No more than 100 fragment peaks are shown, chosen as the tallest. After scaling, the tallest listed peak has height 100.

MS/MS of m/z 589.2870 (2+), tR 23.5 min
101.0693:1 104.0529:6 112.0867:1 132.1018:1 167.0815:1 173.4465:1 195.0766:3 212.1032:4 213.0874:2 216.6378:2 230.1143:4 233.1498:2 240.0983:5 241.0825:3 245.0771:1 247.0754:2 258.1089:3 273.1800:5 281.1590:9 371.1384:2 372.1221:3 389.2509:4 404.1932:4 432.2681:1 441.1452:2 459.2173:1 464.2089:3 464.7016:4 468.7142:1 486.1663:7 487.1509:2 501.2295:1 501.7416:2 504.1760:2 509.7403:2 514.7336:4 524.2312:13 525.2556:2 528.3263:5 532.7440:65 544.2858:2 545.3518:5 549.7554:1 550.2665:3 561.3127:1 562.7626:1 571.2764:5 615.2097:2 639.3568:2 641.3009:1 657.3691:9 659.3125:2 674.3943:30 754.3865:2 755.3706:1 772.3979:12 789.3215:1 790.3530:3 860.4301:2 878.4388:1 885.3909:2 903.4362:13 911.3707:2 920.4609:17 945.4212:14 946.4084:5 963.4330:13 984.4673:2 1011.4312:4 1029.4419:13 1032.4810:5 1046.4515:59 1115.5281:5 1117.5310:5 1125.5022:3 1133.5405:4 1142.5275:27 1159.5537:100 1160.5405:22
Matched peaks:
101.0693 a1+
104.0529 imm(M)
112.0867 imm(R-NH3)
132.1018 y1+
230.1143 a2+
233.1498 y2+
240.0983 b2-H2O+
241.0825 b2-NH3+
245.0771 internal DE
247.0754 internal MD
258.1089 b2+
273.1800 y4++
371.1384 b3-H2O+
372.1221 b3-NH3+
389.2509 y3+
464.2089 b7-H2O++
464.7016 b7-NH3++
486.1663 b4-H2O+
487.1509 b4-NH3+
504.1760 b4+
514.7336 b8-H2O++
525.2556 y8++
528.3263 y4-NH3+
545.3518 y4+
615.2097 b5-H2O+
657.3691 y5-NH3+
674.3943 y5+
772.3979 y6-NH3+
789.3215 b6+
903.4362 y7-NH3+
920.4609 y7+
945.4212 b7+
1029.4419 b8-NH3+
1032.4810 y8-NH3+
Peptide call: QEMDERRTI
Est. probability: 0.99
Other contenders: -
Mods: none
Bond coverage: 7 of 8
From protein: Formin-binding protein 1-like (FNBP1L, Q5T0N5)
Position in protein: 216-224
Taxon: Homo sapiens
Residues the ladder does not order: M3-D4

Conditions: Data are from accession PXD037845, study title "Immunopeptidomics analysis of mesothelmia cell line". The specimen is from Homo sapiens. Was there a digestion step? No, the peptides were measured without protease treatment. Recorded on Orbitrap Fusion.